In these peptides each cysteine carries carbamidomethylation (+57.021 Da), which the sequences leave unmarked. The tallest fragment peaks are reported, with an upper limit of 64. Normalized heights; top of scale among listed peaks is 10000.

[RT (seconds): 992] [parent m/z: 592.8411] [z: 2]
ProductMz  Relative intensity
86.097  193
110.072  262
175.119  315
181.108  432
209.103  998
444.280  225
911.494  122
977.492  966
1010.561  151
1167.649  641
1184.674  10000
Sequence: RVQEGEVLVR [tentative, 60%]; alternatively none of these [tentative, 40%]
Precursor neutral mass: 1183.668 Da
Annotated peaks:
y1 175.12
b8 911.49
b9 1010.56
p 1184.67
immonium L/I 86.10

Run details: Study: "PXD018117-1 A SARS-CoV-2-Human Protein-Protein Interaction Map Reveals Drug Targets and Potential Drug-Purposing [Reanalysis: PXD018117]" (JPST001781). The digestion used trypsin. Recorded on Q Exactive Plus.